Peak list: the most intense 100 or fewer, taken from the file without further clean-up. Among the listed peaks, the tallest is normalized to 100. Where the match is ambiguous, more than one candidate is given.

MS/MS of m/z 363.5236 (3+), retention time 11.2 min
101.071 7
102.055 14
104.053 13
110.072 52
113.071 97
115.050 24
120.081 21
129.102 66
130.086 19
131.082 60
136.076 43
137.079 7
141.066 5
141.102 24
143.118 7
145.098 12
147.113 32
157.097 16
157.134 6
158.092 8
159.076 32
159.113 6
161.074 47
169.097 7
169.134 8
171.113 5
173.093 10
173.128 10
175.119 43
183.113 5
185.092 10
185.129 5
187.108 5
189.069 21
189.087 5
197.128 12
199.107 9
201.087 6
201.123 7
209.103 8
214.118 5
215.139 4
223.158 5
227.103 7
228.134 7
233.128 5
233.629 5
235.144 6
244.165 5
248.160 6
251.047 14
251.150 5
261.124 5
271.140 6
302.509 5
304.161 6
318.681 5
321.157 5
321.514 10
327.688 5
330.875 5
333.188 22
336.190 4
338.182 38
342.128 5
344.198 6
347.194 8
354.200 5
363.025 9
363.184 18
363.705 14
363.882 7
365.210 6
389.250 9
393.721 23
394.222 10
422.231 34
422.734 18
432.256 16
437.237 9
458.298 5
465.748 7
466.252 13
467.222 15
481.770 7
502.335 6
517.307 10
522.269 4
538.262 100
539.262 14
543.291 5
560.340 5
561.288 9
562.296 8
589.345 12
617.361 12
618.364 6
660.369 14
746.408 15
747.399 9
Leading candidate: SASPEDLK(gg)K [99%]
Mods: a diglycine remnant of ubiquitin on K8
Molecular formula: C45H77N13O18
Mass error: -1.8 ppm
Bond coverage: 7 of 8
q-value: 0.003
Precursor neutral mass: 1087.549 Da
Matched peaks:
immonium E	102.06
y1-H2O	129.10
y1-NH3	130.09
a2	131.08
b2-H2O	141.07
y1	147.11
b2	159.08
y2	389.25
y6^2+	422.23
y6^2+ isotope	422.73
y7^2+	465.75
y3	502.34
y4	617.36
y4 isotope	618.36
y5	746.41

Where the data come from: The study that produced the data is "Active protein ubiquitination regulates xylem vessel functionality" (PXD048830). The sample analysed here came from Arabidopsis thaliana. Conditions of this sample: material: seedling; treatment: dexamethasone (DEX); dose: 10 uM; time: 6 h; medium: Murashige and Skoog medium; extract: ubiquitin remnant (K-ε-GG) peptide immunoprecipitation. The proteins underwent trypsin digestion. How were the spectra acquired? On Q Exactive Plus, using HCD.